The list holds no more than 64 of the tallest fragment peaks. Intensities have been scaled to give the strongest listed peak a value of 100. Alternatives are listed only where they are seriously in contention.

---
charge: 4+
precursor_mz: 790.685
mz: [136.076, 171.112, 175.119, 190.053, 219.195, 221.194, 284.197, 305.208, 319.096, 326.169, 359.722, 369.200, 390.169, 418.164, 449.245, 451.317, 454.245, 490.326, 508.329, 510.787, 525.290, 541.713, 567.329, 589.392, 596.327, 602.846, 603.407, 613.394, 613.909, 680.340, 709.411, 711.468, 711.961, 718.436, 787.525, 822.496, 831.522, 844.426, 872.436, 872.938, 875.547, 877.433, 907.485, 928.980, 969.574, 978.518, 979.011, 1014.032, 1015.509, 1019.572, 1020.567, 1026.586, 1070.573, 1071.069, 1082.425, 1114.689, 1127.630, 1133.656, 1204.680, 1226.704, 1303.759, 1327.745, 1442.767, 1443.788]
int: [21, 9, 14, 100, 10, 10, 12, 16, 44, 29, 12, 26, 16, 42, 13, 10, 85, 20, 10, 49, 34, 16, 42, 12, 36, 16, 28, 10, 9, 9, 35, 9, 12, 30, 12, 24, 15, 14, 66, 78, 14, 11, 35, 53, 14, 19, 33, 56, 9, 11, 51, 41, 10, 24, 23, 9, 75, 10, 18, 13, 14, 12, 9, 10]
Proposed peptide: (ac)-M(ox)EVGK(itraq8)LIAVIGDEDTVTGFLLAGVGHR (99%)
Molecular formula: C133[13C]7H231N36[15N]O43S | Explained intensity: 78% | Backbone bonds with an ion: 21 of 26 | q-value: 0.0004 | Protein match: V-type proton ATPase subunit F (PHATRDRAFT_31133, B7GDY0) | Position in protein: 1-27 | Species: Phaeodactylum tricornutum | Measured neutral mass: 3158.711 Da | Residues the ladder does not order: G4-K5, G11-E13, G23-V24, G25-H26
What each peak is: 171.11 internal AV; 175.12 y1; 190.05 b1; 284.20 internal IAV; 319.10 b2; 369.20 y3; 390.17 a3; 418.16 b3; 454.25 b5 2+; 490.33 internal GK(itraq8); 510.79 b6 2+; 525.29 y5; 567.33 b7 2+; 596.33 y6; 602.85 b8 2+; 709.41 y7; 718.44 internal EVGK(itraq8); 822.50 y8; 872.44 y17 2+; 872.94 y17 2+ M+1; 907.49 b5; 928.98 y18 2+; 969.57 y9; 978.52 y19 2+; 979.01 y19 2+ M+1; 1014.03 y20 2+; 1020.57 b6; 1026.59 y10; 1070.57 y21 2+; 1071.07 y21 2+ M+1; 1127.63 y11; 1133.66 b7; 1204.68 b8; 1226.70 y12; 1303.76 b9; 1327.75 y13; 1442.77 y14

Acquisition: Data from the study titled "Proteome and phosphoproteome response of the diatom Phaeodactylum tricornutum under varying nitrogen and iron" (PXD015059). This one is from Phaeodactylum tricornutum. The sample: material: cells. The peptides come from proteins digested with trypsin. Spectrometer: LTQ Orbitrap Velos.